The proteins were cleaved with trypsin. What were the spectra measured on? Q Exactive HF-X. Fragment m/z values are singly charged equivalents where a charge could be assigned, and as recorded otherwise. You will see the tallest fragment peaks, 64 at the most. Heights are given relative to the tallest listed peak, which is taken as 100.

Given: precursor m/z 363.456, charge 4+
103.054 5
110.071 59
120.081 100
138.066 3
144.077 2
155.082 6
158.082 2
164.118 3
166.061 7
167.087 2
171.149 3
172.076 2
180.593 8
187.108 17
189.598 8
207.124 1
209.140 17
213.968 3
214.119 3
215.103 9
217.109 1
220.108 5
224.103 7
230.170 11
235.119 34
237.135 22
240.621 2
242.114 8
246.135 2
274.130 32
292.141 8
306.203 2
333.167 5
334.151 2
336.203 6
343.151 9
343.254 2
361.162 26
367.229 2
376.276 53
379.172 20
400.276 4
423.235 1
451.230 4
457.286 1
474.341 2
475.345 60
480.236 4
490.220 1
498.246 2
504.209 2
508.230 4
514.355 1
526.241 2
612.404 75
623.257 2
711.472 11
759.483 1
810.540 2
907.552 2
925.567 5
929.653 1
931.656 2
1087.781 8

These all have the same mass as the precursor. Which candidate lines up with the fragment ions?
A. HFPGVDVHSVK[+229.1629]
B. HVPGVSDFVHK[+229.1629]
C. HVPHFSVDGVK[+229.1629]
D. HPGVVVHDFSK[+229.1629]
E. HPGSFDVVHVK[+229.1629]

Answer E: HPGSFDVVHVK[+229.1629].

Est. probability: 99%
Ion assignments:
- 110.071: immonium H
- 120.081: immonium F
- 155.082: PG internal
- 187.108: DV-CO internal
- 207.124: a2
- 209.140: VH-CO internal
- 215.103: DV internal
- 217.109: b2-H2O
- 224.103: PGS-H2O internal
- 230.170: whole tag
- 235.119: b2
- 237.135: VH internal
- 242.114: PGS internal
- 274.130: b3-H2O
- 292.141: b3
- 336.203: VVH internal
- 361.162: b4-H2O
- 376.276: y1
- 379.172: b4
- 451.230: DVVH internal
- 475.345: y2
- 498.246: a5
- 504.209: PGSFD internal
- 508.230: b5-H2O
- 526.241: b5
- 612.404: y3
- 623.257: b6-H2O
- 711.472: y4
- 810.540: y5
- 907.552: y6-H2O
- 925.567: y6